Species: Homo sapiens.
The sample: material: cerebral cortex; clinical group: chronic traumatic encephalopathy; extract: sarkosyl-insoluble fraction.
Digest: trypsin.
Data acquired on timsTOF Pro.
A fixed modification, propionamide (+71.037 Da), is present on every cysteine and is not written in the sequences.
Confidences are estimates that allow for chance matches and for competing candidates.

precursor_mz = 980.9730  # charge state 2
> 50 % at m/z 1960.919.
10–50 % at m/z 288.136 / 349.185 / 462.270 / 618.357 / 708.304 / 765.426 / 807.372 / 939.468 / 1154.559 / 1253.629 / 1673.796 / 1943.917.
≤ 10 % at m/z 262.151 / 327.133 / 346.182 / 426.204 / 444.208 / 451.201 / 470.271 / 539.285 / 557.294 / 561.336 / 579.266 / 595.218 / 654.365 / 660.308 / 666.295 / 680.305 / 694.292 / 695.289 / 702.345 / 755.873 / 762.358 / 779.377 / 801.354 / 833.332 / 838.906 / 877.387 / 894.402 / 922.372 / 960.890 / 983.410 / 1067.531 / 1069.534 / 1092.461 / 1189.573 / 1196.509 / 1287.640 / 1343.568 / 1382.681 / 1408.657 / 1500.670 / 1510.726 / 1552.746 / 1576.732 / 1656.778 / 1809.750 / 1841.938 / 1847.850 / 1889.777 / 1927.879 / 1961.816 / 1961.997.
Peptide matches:
* ICYQEVSQCFGVLSSR, secure
PTMs: only the fixed ones
Error: +6.7 ppm
Share of listed intensity explained: 73%
Backbone bonds with an ion: 14 of 15
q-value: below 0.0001
Observed mass: 1959.931 Da
Identified fragments:
y2+	262.151
b2+	288.136
y3+	349.185
int. QEVS	444.208
b3+	451.201
y4+	462.270
y5+	561.336
b4+	579.266
int. CYQE	595.218
y6+	618.357
a5+	680.305
b5+	708.304
y13++	755.873
y7+	765.426
a6+	779.377
b6+	807.372
b7-NH3+	877.387
b7+	894.402
y8+	939.468
y9+	1067.531
y10+	1154.559
b9+	1196.509
y11+	1253.629
b10+	1343.568
y12+	1382.681
y13+	1510.726
y14-NH3+	1656.778
y14+	1673.796
y15+	1847.850
p+	1960.919